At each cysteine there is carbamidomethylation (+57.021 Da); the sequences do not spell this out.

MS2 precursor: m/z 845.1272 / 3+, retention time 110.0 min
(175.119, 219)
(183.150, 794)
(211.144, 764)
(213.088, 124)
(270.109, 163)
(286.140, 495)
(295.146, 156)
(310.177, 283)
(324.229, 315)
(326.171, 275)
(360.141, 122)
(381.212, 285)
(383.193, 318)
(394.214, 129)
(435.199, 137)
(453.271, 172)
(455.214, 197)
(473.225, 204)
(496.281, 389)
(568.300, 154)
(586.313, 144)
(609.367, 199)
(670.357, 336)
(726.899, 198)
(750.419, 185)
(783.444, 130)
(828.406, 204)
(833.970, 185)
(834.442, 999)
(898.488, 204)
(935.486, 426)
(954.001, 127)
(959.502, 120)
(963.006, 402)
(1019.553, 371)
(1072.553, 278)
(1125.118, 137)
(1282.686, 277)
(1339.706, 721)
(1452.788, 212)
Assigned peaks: 310.177 is y2, 381.212 is y3, 834.442 is y8, 935.486 is y9, 1072.553 is y10, 1282.686 is y12, 1339.706 is y13, 670.357 is y13^2+, 1452.788 is y14, 726.899 is y14^2+, 783.444 is y15^2+, 833.970 is y16^2+, 898.488 is y17^2+, 963.006 is y18^2+, 286.140 is b3, 383.193 is b4, 496.281 is b5, 609.367 is b6, 954.001 is y18-18^2+, 183.150 is int(PL-28), 211.144 is int(PL), 213.088 is int(DP), 270.109 is int(GDP), 324.229 is int(PLL), 326.171 is int(DPL), 360.141 is int(EET), 453.271 is int(PLLE), 473.225 is int(LEET)
Proposed peptide: IGDPLLEETLIGPLHTPAAVDAYK
Chance of being right: 99%
Mods: none; Formula: C116H185N27O36; Calculated monoisotopic mass: 2532.3476 Da; Mass error: +4.8 ppm; Share of listed intensity explained: 81%; From protein: aldehyde dehydrogenase (NAD(+)) (A0A8R1WMM3); Location: 355-378; Species: Bombyx mori; Precursor neutral mass: 2532.360 Da

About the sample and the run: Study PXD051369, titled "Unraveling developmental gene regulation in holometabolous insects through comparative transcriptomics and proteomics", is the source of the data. In terms of species, the sample is from Bombyx mori. The digestion used trypsin. The instrument was Orbitrap Exploris 480, and the fragmentation method was HCD.